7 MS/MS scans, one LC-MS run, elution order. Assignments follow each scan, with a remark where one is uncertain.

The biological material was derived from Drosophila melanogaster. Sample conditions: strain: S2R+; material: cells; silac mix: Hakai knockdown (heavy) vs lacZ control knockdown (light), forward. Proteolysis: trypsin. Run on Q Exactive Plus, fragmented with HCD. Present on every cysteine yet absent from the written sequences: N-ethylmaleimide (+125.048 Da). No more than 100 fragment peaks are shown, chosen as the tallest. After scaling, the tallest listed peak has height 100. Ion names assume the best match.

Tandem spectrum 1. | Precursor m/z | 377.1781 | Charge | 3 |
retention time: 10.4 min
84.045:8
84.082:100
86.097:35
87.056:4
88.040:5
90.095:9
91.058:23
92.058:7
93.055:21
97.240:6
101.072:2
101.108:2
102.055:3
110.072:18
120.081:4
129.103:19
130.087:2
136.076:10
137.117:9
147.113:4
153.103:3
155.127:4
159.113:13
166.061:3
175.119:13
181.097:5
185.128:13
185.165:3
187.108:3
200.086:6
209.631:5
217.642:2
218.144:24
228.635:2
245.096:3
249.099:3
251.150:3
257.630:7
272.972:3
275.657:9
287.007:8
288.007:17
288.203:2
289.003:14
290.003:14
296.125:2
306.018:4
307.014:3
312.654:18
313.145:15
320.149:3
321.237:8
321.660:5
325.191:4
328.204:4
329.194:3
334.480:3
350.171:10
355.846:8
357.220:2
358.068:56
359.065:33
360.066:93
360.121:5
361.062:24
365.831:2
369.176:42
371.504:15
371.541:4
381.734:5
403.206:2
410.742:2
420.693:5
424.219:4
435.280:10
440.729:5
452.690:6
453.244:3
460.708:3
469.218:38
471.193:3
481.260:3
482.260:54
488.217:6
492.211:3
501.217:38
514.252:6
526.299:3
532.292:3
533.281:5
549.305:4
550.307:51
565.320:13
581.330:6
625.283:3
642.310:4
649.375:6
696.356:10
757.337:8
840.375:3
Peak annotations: imm. Q-NH3 (84.045), imm. K-NH3 (84.082), imm. D (88.040), imm. Q (101.072), a1 (101.108), imm. H (110.072), y1 (175.119), y3++ (257.630), y4-NH3++ (313.145), y4++ (321.660), y7+++ (334.480), prec-CH4SO+++ (355.846), prec-NH3+++ (371.504), y6-CH4SO++ (420.693), b4-CH4SO (424.219), y6++ (452.690), y7-CH4SO++ (469.218), b4-NH3 (471.193), b4 (488.217), y7-H2O++ (492.211), y7++ (501.217), y3 (514.252), y4-NH3 (625.283), y4 (642.310), y5 (757.337), y6-CH4SO (840.375)
Assignment: KPM[Oxidation]DQHW[Oxidation]R, probability 0.40
Neutral mass: 1128.512 Da

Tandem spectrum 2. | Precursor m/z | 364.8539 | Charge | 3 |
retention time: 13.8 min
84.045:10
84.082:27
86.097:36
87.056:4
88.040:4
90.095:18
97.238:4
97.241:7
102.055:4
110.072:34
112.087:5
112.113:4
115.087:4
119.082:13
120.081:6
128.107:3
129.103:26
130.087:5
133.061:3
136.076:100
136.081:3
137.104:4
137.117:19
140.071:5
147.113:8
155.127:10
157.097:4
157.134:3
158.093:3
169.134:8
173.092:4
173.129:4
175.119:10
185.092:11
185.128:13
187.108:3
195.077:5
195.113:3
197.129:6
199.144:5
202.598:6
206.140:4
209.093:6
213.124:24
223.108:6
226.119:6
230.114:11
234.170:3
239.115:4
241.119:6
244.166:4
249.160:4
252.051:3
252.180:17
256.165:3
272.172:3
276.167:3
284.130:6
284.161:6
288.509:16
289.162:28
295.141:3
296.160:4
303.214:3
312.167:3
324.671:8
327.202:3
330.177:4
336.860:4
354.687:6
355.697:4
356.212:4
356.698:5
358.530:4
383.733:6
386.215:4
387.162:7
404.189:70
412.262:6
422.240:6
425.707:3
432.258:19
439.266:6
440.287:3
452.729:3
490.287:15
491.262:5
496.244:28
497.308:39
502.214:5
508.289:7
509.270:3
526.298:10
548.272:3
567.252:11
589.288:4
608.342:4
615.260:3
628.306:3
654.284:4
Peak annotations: imm. K-NH3 (84.082), a1 (87.056), imm. R-NH3 (112.087), imm. Y (136.076), y1-NH3 (158.093), y1 (175.119), y4++ (202.598), b2-NH3 (226.119), y5++ (284.130), internal-PVS (284.161), y3 (289.162), y4-NH3 (387.162), y4 (404.189), b4-NH3 (422.240), y8++ (425.707), b4 (439.266), b5-H2O (508.289), b5-NH3 (509.270), b5 (526.298), y5 (567.252), y6 (654.284)
Assignment: NKPVSYN[Deamidated]GGR, probability 0.99
Intensity explained: 34%
Neutral mass: 1091.540 Da
Stretches of unproven order: N1-K2, P3-V4

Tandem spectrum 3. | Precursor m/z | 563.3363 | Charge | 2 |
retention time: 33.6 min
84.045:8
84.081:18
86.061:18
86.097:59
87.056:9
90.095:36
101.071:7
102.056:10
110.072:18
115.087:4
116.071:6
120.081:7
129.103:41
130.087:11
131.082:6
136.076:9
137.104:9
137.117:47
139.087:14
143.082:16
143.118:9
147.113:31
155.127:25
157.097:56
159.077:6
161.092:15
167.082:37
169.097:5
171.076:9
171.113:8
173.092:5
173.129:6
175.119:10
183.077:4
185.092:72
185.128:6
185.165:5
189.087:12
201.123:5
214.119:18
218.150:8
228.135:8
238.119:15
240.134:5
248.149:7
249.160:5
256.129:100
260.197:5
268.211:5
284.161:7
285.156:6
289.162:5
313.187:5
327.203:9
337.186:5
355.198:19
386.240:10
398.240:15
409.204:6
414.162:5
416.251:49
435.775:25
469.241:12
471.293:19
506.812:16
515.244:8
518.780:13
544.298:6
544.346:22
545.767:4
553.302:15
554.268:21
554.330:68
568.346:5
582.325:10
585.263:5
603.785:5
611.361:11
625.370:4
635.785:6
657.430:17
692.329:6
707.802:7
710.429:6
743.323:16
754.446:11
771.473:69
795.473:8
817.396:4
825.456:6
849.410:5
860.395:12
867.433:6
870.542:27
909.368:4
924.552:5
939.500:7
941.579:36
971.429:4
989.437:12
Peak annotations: imm. K-NH3 (84.081), a1 (86.061), imm. L/I (86.097), imm. N (87.056), internal-AA-CO (115.087), y1-H2O (129.103), y1-NH3 (130.087), internal-AA (143.082), internal-AV-CO (143.118), y1 (147.113), a2 (157.097), b2-H2O (167.082), internal-AV (171.113), internal-TA (173.092), b2 (185.092), y2-NH3 (201.123), internal-VN (214.119), y2 (218.150), a3 (228.135), b3-H2O (238.119), b3 (256.129), internal-AVN (285.156), a4 (327.203), b4-H2O (337.186), b4 (355.198), y7++ (386.240), y4-H2O (398.240), y4 (416.251), y8++ (435.775), b5 (469.241), y9++ (471.293), y10++ (506.812), y5 (544.346), prec-H2O++ (554.330), b6 (582.325), y6 (657.430), y7-NH3 (754.446), y7 (771.473), y8 (870.542), y9-NH3 (924.552), y9 (941.579)
Assignment: [Acetyl]-AAAVNIKPTAK, probability 0.85
Intensity explained: 65%
Protein match: T-complex protein 1 subunit delta (CCT4, Q9VK69)
Protein's organism: Drosophila melanogaster
Neutral mass: 1124.658 Da
Stretches of unproven order: P8-T9

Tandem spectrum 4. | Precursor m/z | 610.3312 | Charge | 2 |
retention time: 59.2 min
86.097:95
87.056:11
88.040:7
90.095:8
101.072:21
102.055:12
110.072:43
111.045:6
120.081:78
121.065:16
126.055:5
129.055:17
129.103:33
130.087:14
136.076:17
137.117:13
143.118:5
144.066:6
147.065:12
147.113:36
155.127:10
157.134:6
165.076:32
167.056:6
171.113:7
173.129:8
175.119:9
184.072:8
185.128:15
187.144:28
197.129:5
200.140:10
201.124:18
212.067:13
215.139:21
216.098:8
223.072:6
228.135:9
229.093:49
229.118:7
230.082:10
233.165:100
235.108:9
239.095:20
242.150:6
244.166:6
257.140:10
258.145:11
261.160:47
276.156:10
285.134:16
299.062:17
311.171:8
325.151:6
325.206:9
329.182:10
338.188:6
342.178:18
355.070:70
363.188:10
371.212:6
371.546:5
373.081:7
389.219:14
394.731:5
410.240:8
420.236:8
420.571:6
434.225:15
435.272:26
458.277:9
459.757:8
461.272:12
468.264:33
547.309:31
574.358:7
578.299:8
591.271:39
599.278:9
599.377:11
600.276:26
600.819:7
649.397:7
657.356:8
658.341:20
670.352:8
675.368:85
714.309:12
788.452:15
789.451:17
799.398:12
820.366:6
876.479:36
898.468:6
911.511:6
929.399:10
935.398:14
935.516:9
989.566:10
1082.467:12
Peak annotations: imm. L/I (86.097), a1 (87.056), imm. Q (101.072), y1-H2O (129.103), y1-NH3 (130.087), y1 (147.113), b2-NH3 (212.067), internal-IGG (228.135), b2 (229.093), internal-SIG (258.145), y3 (261.160), internal-SQI-H2O (311.171), b3-NH3 (325.151), internal-SQI (329.182), b3 (342.178), y5 (461.272), y6 (574.358), prec-NH3++ (600.819), y8 (789.451), y9 (876.479), y10 (989.566)
Assignment: NNLSSQISIGGK selected as M+2, probability 0.99
Intensity explained: 27%
Protein match: PTB domain-containing adapter protein ced-6 (ced-6, Q7JUY7)
Protein's organism: Drosophila melanogaster
Neutral mass: 1218.648 Da (M+2 peak)
Stretches of unproven order: S5-Q6, S8-I9

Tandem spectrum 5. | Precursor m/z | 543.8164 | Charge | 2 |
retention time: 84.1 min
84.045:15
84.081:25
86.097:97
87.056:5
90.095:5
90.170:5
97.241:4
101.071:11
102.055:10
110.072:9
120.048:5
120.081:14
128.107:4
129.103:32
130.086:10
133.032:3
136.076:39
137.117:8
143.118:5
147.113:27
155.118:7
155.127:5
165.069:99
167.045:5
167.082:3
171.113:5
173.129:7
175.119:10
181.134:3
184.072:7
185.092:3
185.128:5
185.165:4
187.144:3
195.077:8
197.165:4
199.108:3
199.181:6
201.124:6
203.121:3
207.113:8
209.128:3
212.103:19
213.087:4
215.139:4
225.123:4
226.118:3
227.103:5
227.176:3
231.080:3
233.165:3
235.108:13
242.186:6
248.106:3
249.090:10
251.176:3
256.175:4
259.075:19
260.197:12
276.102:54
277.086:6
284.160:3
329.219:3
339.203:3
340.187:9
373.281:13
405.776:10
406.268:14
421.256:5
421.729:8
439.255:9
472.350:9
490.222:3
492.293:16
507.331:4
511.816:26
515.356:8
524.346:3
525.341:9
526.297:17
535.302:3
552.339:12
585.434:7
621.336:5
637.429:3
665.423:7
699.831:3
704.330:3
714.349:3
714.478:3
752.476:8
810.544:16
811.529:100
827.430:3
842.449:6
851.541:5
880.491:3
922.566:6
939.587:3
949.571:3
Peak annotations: imm. Q-NH3 (84.045), imm. K-NH3 (84.081), imm. L/I (86.097), imm. Q (101.071), a1 (120.048), y1-H2O (129.103), y1-NH3 (130.086), y1 (147.113), b2-CH4SO (212.103), y2-H2O (242.186), a2 (248.106), b2-NH3 (259.075), y2 (260.197), b2 (276.102), internal-PQ[Deamidated]I (340.187), y3 (373.281), y7++ (406.268), internal-PQ[Deamidated]IV (439.255), y4 (472.350), prec-CH4SO++ (511.816), prec-NH3++ (535.302), internal-PQ[Deamidated]IVL (552.339), y5 (585.434), internal-PQ[Deamidated]IVLL (665.423), b6 (714.349), y6 (714.478), y7 (811.529), b7 (827.430), y8-NH3 (922.566), y8 (939.587)
Assignment: M[Oxidation]QPQ[Deamidated]IVLLK, probability 0.99
Intensity explained: 52%
Protein match: T-complex protein 1 subunit eta (CCT7, Q9VHL2)
Protein's organism: Drosophila melanogaster
Neutral mass: 1085.618 Da
Stretches of unproven order: none

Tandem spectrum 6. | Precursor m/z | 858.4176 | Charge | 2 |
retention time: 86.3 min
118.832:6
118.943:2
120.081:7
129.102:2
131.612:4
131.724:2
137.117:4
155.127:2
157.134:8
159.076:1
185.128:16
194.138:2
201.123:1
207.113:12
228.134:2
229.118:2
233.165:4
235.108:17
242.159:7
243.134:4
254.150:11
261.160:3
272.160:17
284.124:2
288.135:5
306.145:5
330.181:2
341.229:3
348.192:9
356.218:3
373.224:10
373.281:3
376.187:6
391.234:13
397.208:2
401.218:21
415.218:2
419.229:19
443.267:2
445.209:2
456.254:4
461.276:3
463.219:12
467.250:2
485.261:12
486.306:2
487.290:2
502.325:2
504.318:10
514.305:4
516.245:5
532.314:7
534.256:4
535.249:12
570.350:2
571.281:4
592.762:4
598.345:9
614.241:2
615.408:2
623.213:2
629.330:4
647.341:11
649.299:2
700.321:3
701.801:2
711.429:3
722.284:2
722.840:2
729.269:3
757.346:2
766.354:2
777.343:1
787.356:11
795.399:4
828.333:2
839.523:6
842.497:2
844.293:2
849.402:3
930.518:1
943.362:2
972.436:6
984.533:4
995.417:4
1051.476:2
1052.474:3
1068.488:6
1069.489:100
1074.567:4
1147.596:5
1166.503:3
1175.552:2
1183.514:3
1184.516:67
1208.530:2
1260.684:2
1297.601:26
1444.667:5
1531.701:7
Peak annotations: imm. F (120.081), y1-H2O (137.117), y1 (155.127), a2 (157.134), internal-AS (159.076), b2 (185.128), internal-ID-CO (201.123), internal-SF-CO (207.113), internal-ID (229.118), internal-FI-CO (233.165), internal-SF (235.108), y2 (242.159), b3-H2O (254.150), internal-FI (261.160), b3 (272.160), internal-ASF-H2O (288.135), internal-ASF (306.145), internal-SFI-H2O (330.181), y3 (341.229), internal-SFI (348.192), internal-FID (376.187), a4 (391.234), b4-H2O (401.218), b4 (419.229), y4 (456.254), internal-SFID (463.219), a5 (504.318), b5-H2O (514.305), b5 (532.314), y10++ (535.249), y5 (571.281), y11++ (592.762), internal-PNASED (614.241), b6-H2O (629.330), b6 (647.341), y12++ (649.299), y6 (700.321), y13++ (722.840), y14-H2O++ (757.346), y14++ (766.354), y7 (787.356), prec-H2O++ (849.402), y9 (972.436), y10-H2O (1051.476), y10-H2O isotope (1052.474), y10 (1069.489), y11-H2O (1166.503), y11 (1184.516), y12 (1297.601), y13 (1444.667), y14 (1531.701)
Assignment: LASFIDPNASEDDVSK[Label:13C(6)15N(2)], probability 0.99
Intensity explained: 76%
Protein match: Eukaryotic translation initiation factor 3 subunit L (eIF3l, Q9VTU4)
Protein's organism: Drosophila melanogaster
Neutral mass: 1714.821 Da
Stretches of unproven order: L1-A2, N8-A9

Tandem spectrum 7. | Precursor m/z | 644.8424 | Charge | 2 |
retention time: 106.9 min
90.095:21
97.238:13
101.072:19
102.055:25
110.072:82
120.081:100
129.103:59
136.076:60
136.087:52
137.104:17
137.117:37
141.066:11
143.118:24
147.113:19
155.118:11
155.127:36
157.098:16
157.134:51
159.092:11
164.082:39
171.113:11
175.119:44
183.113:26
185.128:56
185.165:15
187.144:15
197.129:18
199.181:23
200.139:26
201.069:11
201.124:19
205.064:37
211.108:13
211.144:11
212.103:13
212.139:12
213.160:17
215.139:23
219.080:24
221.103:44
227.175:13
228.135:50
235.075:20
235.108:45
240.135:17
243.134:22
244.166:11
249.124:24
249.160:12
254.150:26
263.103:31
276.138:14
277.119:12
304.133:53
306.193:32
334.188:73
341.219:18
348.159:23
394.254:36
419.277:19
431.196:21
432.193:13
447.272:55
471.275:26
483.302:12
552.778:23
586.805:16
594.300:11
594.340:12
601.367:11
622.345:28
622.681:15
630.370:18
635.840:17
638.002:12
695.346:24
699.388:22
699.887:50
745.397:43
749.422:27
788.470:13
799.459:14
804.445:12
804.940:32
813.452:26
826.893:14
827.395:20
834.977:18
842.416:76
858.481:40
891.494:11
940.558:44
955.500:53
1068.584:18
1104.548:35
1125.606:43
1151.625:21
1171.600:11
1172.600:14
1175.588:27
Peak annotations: imm. H (110.072), imm. F (120.081), a1 (136.087), b1 (164.082), y1 (175.119), b2 (221.103), a3 (306.193), b3 (334.188), a4 (419.277), b4 (447.272), y5 (594.300), b5 (594.340), prec-H2O++ (635.840), y6 (695.346), y7 (842.416), y8 (955.500), y9 (1068.584), y10 (1125.606)
Assignment: [Delta:H(2)C(2)]-HGLIFTTGFNR, probability 0.90
Intensity explained: 29%
Protein match: Coronin (coro, A0A0B4KEJ7)
Protein's organism: Drosophila melanogaster
Neutral mass: 1287.670 Da
Stretches of unproven order: T7-N10